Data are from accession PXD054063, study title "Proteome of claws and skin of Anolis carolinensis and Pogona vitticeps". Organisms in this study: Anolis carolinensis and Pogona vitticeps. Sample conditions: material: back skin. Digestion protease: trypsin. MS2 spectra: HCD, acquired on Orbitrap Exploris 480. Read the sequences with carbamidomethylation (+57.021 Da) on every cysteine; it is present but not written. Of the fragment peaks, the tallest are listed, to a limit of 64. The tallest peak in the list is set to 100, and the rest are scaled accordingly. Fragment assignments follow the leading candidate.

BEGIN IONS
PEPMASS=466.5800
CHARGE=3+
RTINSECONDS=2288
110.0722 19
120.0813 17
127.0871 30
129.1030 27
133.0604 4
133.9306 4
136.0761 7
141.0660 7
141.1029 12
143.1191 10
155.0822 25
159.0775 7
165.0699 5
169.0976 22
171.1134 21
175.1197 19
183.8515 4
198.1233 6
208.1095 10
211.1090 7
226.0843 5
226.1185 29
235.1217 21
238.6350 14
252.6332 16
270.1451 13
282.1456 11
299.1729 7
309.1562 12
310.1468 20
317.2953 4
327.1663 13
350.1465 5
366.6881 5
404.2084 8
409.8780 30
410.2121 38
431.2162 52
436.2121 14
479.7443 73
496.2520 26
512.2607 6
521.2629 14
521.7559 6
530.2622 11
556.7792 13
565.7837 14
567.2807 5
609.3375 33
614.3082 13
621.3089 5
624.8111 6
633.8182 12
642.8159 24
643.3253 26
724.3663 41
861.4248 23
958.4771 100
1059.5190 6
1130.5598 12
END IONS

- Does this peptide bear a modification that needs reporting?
  Modifications to report: none.

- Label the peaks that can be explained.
  175.1197 [y1]; 496.2520 [y4]; 609.3375 [y5]; 724.3663 [y6]; 861.4248 [y7]; 431.2162 [y7++]; 958.4771 [y8]; 479.7443 [y8++]; 1059.5190 [y9]; 530.2622 [y9++]; 1130.5598 [y10]; 565.7837 [y10++]; 614.3082 [y11++]; 409.8780 [y11+++]; 642.8159 [y12++]; 171.1134 [b2]; 521.2629 [y9-H2O++]; 521.7559 [y9-NH3++]; 556.7792 [y10-H2O++]; 633.8182 [y12-H2O++]; 143.1191 [a2]; 127.0871 [internal GP-CO]; 141.0660 [internal GT-H2O]; 141.1029 [internal PA-CO]; 155.0822 [internal GP]; 159.0775 [internal GT]; 169.0976 [internal PA]; 226.1185 [internal GPA]; 235.1217 [internal PH]; 270.1451 [internal PAT]; 327.1663 [internal GPAT]; 350.1465 [internal PHD]; 110.0722 [imm(H)]; 136.0761 [imm(Y)]; 410.2121 [y11+++ 13C]

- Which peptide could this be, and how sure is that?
  IGPATPHDLGTYR
Assignment confidence: secure